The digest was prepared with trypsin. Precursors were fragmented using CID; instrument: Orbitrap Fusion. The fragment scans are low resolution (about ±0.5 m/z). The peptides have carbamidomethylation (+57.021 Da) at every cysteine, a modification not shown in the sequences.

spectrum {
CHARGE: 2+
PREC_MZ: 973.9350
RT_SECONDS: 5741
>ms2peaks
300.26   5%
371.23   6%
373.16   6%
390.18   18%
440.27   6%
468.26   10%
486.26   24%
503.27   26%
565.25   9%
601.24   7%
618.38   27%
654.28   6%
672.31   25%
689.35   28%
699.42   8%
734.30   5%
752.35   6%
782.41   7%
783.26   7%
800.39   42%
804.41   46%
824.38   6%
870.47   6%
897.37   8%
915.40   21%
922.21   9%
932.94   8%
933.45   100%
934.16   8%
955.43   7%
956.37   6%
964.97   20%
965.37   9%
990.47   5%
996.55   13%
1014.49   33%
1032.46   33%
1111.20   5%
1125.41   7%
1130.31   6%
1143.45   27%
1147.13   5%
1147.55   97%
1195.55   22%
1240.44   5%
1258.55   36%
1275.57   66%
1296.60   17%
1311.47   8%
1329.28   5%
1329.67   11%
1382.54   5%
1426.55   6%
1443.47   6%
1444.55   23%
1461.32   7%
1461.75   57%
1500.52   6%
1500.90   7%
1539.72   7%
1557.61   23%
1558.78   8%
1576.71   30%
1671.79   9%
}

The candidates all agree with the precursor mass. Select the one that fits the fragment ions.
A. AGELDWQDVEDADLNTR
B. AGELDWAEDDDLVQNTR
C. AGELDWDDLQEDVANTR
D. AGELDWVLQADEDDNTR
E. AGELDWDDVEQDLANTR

Answer A: AGELDWQDVEDADLNTR. Series b and y, matched ions: 23 for A, 9 for B, 12 for C, 10 for D and 12 for E.

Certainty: very high, 99%
Fragment assignments:
b4 371.23
y3-NH3 373.16
y3 390.18
b5-H2O 468.26
b5 486.26
y4 503.27
y10-H2O^2+ 565.25
y5-NH3 601.24
y5 618.38
b6-H2O 654.28
b6 672.31
y6 689.35
b7-H2O 782.41
b7 800.39
y7 804.41
b8-H2O 897.37
b8 915.40
y8 933.45
precursor-H2O^2+ 964.97
b9-H2O 996.55
b9 1014.49
y9 1032.46
b10-H2O 1125.41
b10 1143.45
y10 1147.55
b11-H2O 1240.44
b11 1258.55
y11 1275.57
b12-H2O 1311.47
b12 1329.67
b13-H2O 1426.55
b13 1444.55
y12 1461.75
b14-H2O 1539.72
b14 1557.61
y13 1576.71
b15 or y14-H2O 1671.79